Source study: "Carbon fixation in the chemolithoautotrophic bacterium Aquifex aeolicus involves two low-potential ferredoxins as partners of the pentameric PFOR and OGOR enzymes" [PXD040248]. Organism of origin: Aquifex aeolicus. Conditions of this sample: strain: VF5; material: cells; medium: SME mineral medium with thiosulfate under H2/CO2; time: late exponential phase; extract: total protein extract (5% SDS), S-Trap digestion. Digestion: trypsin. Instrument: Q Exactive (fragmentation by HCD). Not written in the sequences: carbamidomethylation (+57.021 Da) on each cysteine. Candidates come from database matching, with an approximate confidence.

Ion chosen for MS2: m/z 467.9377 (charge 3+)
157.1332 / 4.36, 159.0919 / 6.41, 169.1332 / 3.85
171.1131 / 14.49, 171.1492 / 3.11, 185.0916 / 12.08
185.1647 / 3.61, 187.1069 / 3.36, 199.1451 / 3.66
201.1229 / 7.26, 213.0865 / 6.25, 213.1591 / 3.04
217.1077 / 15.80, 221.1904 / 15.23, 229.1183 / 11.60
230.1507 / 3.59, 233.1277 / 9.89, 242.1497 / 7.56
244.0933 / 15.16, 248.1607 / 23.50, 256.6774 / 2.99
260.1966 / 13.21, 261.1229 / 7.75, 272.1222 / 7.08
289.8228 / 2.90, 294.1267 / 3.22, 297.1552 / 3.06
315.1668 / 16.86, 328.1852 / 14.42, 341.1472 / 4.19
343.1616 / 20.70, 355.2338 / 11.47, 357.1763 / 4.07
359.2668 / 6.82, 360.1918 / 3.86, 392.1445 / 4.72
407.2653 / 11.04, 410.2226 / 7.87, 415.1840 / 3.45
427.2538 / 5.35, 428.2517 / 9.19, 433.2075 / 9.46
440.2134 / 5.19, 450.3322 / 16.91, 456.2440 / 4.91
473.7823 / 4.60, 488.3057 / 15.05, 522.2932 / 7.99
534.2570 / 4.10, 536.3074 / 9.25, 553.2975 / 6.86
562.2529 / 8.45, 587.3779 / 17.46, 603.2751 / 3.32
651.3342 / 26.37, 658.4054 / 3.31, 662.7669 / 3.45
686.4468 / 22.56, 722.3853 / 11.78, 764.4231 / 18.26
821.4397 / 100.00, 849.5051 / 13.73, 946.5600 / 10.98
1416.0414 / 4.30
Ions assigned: 686.4468 [y6]; 343.1616 [b4]; 587.3779 [y5]; 315.1668 [a4]; 244.0933 [b3]; 488.3057 [y4]; 328.1852 [int. DVI]; 849.5051 [y7]; 260.1966 [y2]; 946.5600 [y8]; 428.2517 [a5]; 272.1222 [int. GDV]; 553.2975 [b6]; 359.2668 [y3]; 427.2538 [int. VVEV]; 456.2440 [b5]; 473.7823 [y8++]; 360.1918 [int. PYV]
Rank 1: AGDVIPYVVEVLK - 0.99
Modifications: none | Formula: C66H108N14O19 | Precursor error: -0.2 ppm | From protein: DNA ligase (ligA, O66880) | Species: Aquifex aeolicus | Precursor neutral mass: 1400.791 Da | Order not fixed by the main ion series: A1-D3, L12-K13